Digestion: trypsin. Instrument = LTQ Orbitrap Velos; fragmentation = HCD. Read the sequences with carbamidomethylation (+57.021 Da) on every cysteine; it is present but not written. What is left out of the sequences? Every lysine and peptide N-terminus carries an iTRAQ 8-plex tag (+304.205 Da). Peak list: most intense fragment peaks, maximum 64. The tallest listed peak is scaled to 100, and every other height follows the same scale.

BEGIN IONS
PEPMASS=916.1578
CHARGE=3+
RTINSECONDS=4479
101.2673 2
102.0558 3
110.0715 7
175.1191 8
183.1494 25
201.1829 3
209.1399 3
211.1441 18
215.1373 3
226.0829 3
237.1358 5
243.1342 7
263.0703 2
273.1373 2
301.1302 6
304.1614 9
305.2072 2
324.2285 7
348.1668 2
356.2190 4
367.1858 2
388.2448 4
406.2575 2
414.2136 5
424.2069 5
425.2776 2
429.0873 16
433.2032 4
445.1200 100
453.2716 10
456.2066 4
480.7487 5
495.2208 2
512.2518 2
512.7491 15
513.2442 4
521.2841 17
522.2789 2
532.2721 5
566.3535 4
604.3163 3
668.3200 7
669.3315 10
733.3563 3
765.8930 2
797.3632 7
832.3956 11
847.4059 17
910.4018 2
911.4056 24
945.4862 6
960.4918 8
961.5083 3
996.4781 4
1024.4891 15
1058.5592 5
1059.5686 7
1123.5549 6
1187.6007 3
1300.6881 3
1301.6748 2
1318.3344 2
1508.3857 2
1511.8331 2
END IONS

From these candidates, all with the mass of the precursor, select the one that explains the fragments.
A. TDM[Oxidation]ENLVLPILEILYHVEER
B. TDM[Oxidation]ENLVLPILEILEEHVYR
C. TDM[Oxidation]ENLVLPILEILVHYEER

Answer: A (TDM[Oxidation]ENLVLPILEILYHVEER).

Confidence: 0.99
Assignments:
175.1191  y1
304.1614  y2
433.2032  y3
532.2721  y4
669.3315  y5
832.3956  y6
945.4862  y7
1058.5592  y8
1187.6007  y9
1300.6881  y10
406.2575  b1
521.2841  b2
668.3200  b3
797.3632  b4
911.4056  b5
1024.4891  b6
1123.5549  b7
604.3163  b3-64
733.3563  b4-64
847.4059  b5-64
960.4918  b6-64
1059.5686  b7-64
324.2285  internal LPI
356.2190  internal ILE
414.2136  internal LYH
453.2716  internal PILE
495.2208  internal HVEE
566.3535  internal PILEI
102.0558  imm E
110.0715  imm H
305.2072  cleaved tag
522.2789  b2 isotope
961.5083  b6-64 isotope
1301.6748  y10 isotope